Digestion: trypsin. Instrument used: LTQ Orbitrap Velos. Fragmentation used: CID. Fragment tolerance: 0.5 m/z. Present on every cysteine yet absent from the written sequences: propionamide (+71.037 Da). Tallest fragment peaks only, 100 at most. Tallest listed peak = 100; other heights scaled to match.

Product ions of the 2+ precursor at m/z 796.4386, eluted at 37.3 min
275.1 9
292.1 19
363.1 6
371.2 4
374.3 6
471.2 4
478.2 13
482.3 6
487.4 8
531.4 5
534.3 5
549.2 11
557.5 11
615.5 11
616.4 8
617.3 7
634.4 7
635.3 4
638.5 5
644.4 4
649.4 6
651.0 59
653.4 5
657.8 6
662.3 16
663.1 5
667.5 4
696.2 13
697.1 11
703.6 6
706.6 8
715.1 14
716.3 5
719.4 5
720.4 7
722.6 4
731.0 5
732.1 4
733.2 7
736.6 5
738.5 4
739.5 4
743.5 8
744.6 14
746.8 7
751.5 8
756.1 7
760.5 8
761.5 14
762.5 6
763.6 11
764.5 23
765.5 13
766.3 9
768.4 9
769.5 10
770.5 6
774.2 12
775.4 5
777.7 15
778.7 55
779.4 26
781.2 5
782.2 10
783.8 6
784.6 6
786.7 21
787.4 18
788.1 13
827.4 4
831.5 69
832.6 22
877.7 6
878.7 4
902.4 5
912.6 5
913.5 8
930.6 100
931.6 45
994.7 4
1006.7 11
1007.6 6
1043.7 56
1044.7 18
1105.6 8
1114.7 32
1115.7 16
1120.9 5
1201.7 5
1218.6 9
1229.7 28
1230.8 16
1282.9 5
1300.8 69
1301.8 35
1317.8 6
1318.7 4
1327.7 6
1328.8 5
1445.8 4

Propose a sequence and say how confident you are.
YQADAIVSQEIVKK
Chance of being right: 99%

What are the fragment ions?
| m/z | ion |
|---|---|
| 374.3 | y3 |
| 487.4 | y4 |
| 616.4 | y5 |
| 744.6 | y6 |
| 831.5 | y7 |
| 930.6 | y8 |
| 1043.7 | y9 |
| 1114.7 | y10 |
| 1229.7 | y11 |
| 615.5 | y11²⁺ |
| 1300.8 | y12 |
| 651.0 | y12²⁺ |
| 715.1 | y13²⁺ |
| 292.1 | b2 |
| 363.1 | b3 |
| 478.2 | b4 |
| 549.2 | b5 |
| 662.3 | b6 |
| 761.5 | b7 |
| 1105.6 | b10 |
| 1218.6 | b11 |
| 1317.8 | b12 |
| 1445.8 | b13 |
| 912.6 | y8-H2O |
| 913.5 | y8-NH3 |
| 275.1 | b2-NH3 |
| 644.4 | b6-H2O |
| 634.4 | a6 |
| 787.4 | precursor-H2O²⁺ |
| 762.5 | b7 13C |
| 832.6 | y7 13C |
| 931.6 | y8 13C |
| 1044.7 | y9 13C |
| 1115.7 | y10 13C |
| 1230.8 | y11 13C |
| 1301.8 | y12 13C |
| 1318.7 | b12 13C |

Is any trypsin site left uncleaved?
Total missed: 1 (after K13).

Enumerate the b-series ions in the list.
b2, b3, b4, b5, b6, b7, b10, b11, b12 and b13.

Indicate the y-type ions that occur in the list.
y3, y4, y5, y6, y7, y8, y9, y10, y11, y12 and y13.

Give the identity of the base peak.
m/z 930.6 corresponds to y8, i.e. the last 8 residues (VSQEIVKK), charge 1+.